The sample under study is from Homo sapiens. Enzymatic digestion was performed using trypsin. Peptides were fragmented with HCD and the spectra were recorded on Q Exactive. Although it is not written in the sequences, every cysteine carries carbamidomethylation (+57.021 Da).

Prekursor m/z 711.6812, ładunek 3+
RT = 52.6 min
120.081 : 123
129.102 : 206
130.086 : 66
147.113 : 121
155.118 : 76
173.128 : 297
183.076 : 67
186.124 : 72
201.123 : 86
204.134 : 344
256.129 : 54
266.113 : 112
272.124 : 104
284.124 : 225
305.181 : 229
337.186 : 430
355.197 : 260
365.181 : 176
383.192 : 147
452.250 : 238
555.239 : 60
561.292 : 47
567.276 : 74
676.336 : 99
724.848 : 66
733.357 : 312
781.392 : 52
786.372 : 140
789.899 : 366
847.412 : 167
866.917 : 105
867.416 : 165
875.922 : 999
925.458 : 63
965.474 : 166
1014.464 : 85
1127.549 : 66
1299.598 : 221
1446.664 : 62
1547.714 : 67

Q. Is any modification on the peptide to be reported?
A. Yes, it bears cyclisation to pyroglutamate on the N-terminus.

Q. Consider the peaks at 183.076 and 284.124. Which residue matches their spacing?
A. gap=101.048; residue=threonine (T); residue mass=101.048

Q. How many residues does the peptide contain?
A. Peptide length = 20 residues.

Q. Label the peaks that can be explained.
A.
147.11 y1 +K
204.13 y2 +G
305.18 y3 +T
452.25 y4 +F
567.28 y5 +D
965.47 y9
561.29 y10 2+ +R
676.34 y12 2+ +TE
733.36 y13 2+ +N
789.90 y14 2+ +I
847.41 y15 2+ +D
875.92 y16 2+ +G
925.46 y17 2+ +V
183.08 b2 +[Gln->pyro-Glu]-QA
284.12 b3 +T
383.19 b4 +V
555.24 b6 +GD
129.10 y1-H2O
130.09 y1-NH3
186.12 y2-H2O
724.85 y13-NH3 2+
781.39 y14-NH3 2+
866.92 y16-H2O 2+
867.42 y16-NH3 2+
266.11 b3-H2O
365.18 b4-H2O
256.13 a3
355.20 a4
173.13 int(TV-CO)
201.12 int(TV)
272.12 int(VGD)
120.08 imm(F)

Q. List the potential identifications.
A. [Gln->pyro-Glu]-QATVGDINTERPGMLDFTGK
Est. probability: 0.99

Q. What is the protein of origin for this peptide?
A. Acyl-CoA-binding protein (DBI, P07108), residues 34 to 53.

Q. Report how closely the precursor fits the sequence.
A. m/z (calc) = 711.6809; error = +0.4 ppm.